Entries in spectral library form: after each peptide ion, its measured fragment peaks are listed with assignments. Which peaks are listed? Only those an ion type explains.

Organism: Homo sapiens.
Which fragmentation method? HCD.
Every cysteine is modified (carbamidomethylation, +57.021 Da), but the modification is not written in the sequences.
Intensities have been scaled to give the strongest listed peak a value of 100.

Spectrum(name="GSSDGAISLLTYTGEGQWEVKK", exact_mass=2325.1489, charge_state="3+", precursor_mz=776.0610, ms2={117.066: (21, "a2"), 127.051: (10, "b2-H2O"), 129.103: (56, "y1-H2O"), 130.087: (18, "y1-NH3"), 136.077: (33, "Imm-Y"), 145.062: (40, "b2"), 147.114: (24, "y1"), 159.093: (41, "Imm-W"), 214.084: (31, "b3-H2O"), 242.079: (36, "int SDG-H2O"), 244.094: (18, "int DGA"), 260.089: (30, "int SDG"), 275.210: (31, "y2"), 296.199: (35, "int ISL-H2O"), 314.211: (18, "int ISL"), 329.111: (34, "b4-H2O"), 329.184: (11, "int GAIS"), 331.128: (16, "int SDGA"), 347.121: (11, "b4"), 374.279: (26, "y3"), 386.133: (13, "b5-H2O"), 415.259: (13, "int SLLT"), 457.171: (29, "b6-H2O"), 503.324: (17, "y4"), 581.301: (17, "y10++"), 662.834: (16, "y11++"), 689.403: (33, "y5"), 713.359: (27, "y12++"), 769.905: (17, "y13++"), 869.960: (41, "y15++"), 874.481: (57, "y7"), 926.503: (45, "y16++"), 985.516: (12, "y8-H2O"), 1003.531: (25, "y8"), 1060.551: (100, "y9"), 1161.596: (96, "y10"), 1324.657: (51, "y11"), 1425.705: (45, "y12"), 1538.795: (11, "y13"), 1539.800: (16, "y13 13C")})
Probability correct: 99%

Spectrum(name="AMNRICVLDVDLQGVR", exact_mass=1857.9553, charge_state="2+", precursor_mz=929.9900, ms2={175.121: (23, "y1"), 201.125: (40, "int LD-CO"), 229.121: (14, "int LD"), 331.213: (40, "y3"), 459.270: (39, "y4"), 572.359: (100, "y5"), 687.387: (80, "y6"), 768.440: (50, "y7-H2O"), 786.456: (70, "y7"), 901.484: (96, "y8"), 1014.570: (78, "y9"), 1113.635: (49, "y10")})
Probability correct: 99%

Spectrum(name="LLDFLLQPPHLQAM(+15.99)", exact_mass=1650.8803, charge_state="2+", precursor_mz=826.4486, ms2={110.072: (6, "Imm-H"), 120.081: (16, "Imm-F"), 166.054: (3, "y1"), 199.181: (20, "a2"), 201.124: (2, "int LD-CO"), 223.156: (1, "int HL-CO"), 226.120: (2, "int QP"), 227.176: (20, "b2"), 229.119: (4, "int LD"), 233.166: (7, "int FL-CO"), 235.108: (4, "int DF-CO"), 237.091: (4, "y2"), 242.150: (7, "int LQ"), 251.150: (4, "int HL"), 261.160: (10, "int FL"), 263.103: (11, "int DF"), 332.171: (2, "int PPH"), 342.203: (32, "b3"), 355.234: (4, "int LLQ"), 365.152: (1, "y3"), 374.245: (8, "int FLL"), 376.187: (38, "int LDF"), 445.255: (5, "int PPHL"), 461.277: (15, "a4"), 471.260: (4, "b4-H2O"), 489.271: (34, "b4"), 551.298: (6, "y5-CH4SO"), 573.316: (8, "int PPHLQ"), 602.356: (18, "b5"), 615.294: (13, "y5"), 644.348: (6, "int PPHLQA"), 648.347: (2, "y6-CH4SO"), 687.444: (1, "a6"), 712.336: (7, "y6"), 715.438: (5, "b6"), 745.400: (43, "y7-CH4SO"), 792.380: (2, "y7-NH3"), 809.398: (100, "y7"), 843.496: (2, "b7"), 920.432: (16, "y8-NH3"), 986.538: (2, "y9-CH4SO"), 1050.544: (15, "y9"), 1163.619: (5, "y10")})
Probability correct: 99%

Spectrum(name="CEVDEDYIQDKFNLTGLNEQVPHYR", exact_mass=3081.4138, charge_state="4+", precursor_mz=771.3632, ms2={101.071: (7, "Imm-Q"), 102.055: (6, "Imm-E"), 110.072: (4, "Imm-H"), 120.081: (10, "Imm-F"), 133.043: (12, "a1"), 136.076: (12, "Imm-Y"), 175.119: (8, "y1"), 200.140: (3, "int NL-CO"), 215.103: (4, "int VD"), 215.139: (4, "int LT"), 228.134: (4, "int NL"), 235.120: (5, "int PH"), 238.123: (3, "y3++"), 240.098: (3, "int EQ-H2O"), 242.150: (13, "int IQ"), 244.094: (6, "int QD"), 245.078: (5, "int DE"), 258.108: (6, "int EQ"), 262.086: (27, "a2"), 272.069: (3, "b2-H2O"), 286.650: (18, "y4++"), 290.080: (48, "b2"), 338.180: (8, "y2"), 357.176: (3, "int IQD"), 360.103: (7, "int DED"), 361.154: (4, "a3"), 372.150: (3, "int NEQ"), 372.188: (3, "int QDK"), 389.148: (14, "b3"), 414.198: (3, "int GLNE"), 459.172: (3, "int VDED"), 475.241: (7, "y3"), 504.174: (5, "b4"), 521.758: (4, "y8++"), 523.167: (5, "int DEDY"), 555.268: (4, "y4-NH3"), 572.294: (100, "y4"), 606.810: (4, "y10++"), 633.213: (3, "b5"), 657.335: (3, "y11++"), 671.362: (18, "y5"), 748.243: (5, "b6"), 767.112: (3, "precursor-NH3++++"), 782.395: (3, "y6-NH3"), 799.421: (16, "y6"), 860.420: (3, "y21+++"), 910.449: (4, "y7-H2O"), 928.462: (14, "y7"), 1042.507: (16, "y8"), 1086.565: (3, "y18++"), 1155.580: (3, "y9"), 1212.611: (8, "y10"), 1313.663: (4, "y11")})
Probability correct: 99%

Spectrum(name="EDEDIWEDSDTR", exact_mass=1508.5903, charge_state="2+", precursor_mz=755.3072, ms2={158.094: (1, "y1-NH3"), 159.092: (4, "Imm-W"), 175.120: (6, "y1"), 201.125: (3, "int DI-CO"), 217.083: (3, "a2"), 227.067: (17, "b2-H2O"), 229.120: (1, "int DI"), 245.078: (22, "b2"), 259.144: (2, "y2-NH3"), 276.168: (38, "y2"), 356.110: (13, "b3-H2O"), 358.160: (3, "int EDI"), 360.106: (6, "int DED"), 374.121: (3, "b3"), 391.199: (2, "y3"), 415.201: (1, "int DIW"), 471.138: (25, "b4-H2O"), 473.192: (2, "int DEDI"), 478.228: (16, "y4"), 489.149: (15, "b4"), 574.238: (7, "a5"), 584.220: (3, "b5-H2O"), 593.255: (20, "y5"), 602.230: (4, "b5"), 704.289: (5, "y6-H2O"), 722.298: (40, "y6"), 770.298: (4, "b6-H2O"), 788.314: (2, "b6"), 891.360: (3, "y7-NH3"), 908.377: (100, "y7"), 1021.461: (14, "y8"), 1136.488: (10, "y9"), 1265.537: (3, "y10")})
Probability correct: 99%